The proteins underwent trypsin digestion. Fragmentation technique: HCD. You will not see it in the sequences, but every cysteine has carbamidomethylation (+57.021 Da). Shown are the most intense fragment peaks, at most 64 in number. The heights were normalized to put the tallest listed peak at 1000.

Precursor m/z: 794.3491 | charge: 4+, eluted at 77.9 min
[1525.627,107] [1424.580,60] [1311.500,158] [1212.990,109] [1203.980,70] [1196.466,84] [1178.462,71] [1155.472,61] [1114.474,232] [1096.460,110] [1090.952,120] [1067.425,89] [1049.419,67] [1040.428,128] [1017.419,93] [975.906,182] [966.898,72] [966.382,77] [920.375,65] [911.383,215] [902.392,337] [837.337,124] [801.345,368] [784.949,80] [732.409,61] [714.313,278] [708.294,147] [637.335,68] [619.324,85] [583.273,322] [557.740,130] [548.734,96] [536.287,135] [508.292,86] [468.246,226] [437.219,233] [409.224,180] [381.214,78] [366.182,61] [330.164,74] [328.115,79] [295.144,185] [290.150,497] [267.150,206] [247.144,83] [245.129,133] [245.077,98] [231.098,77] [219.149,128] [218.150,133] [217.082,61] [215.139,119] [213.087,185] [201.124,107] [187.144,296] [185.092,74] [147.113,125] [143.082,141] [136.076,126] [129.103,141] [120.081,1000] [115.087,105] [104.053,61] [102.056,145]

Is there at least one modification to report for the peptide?
No modifications to list.

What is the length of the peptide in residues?
28 residues.

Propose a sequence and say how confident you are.
AAFFVTLDETEEGYRSEDPDTSMDSYAK
Match probability: 0.99

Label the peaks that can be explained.
147.113 is y1+ | 218.150 is y2+ | 381.214 is y3+ | 468.246 is y4+ | 583.273 is y5+ | 714.313 is y6+ | 801.345 is y7+ | 902.392 is y8+ | 1017.419 is y9+ | 1114.474 is y10+ | 557.740 is y10++ | 911.383 is y16++ | 975.906 is y17++ | 1040.428 is y18++ | 1090.952 is y19++ | 1155.472 is y20++ | 1212.990 is y21++ | 143.082 is b2+ | 290.150 is b3+ | 437.219 is b4+ | 536.287 is b5+ | 637.335 is b6+ | 129.103 is y1-H2O+ | 201.124 is y2-NH3+ | 1096.460 is y10-H2O+ | 548.734 is y10-H2O++ | 966.898 is y17-H2O++ | 1203.980 is y21-H2O++ | 619.324 is b6-H2O+ | 732.409 is b7-H2O+ | 115.087 is a2+ | 409.224 is a4+ | 508.292 is a5+ | 185.092 is DP-CO internal | 187.144 is TL-CO internal | 213.087 is DP internal | 215.139 is TL internal | 217.082 is SE internal | 219.149 is FV-CO internal | 231.098 is ET internal | 245.077 is DE internal | 247.144 is FV internal | 267.150 is FF-CO internal | 295.144 is FF internal | 328.115 is DPD internal | 330.164 is TLD internal | 366.182 is AFF internal | 102.056 is imm. E | 104.053 is imm. M | 120.081 is imm. F | 136.076 is imm. Y

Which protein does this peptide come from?
Carnitine O-palmitoyltransferase 1, liver isoform (CPT1A, P50416), residues 414 to 441.

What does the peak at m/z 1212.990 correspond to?
The m/z 1212.990 peak is y21++, meaning the last 21 residues (DETEEGYRSEDPDTSMDSYAK), charge 2+.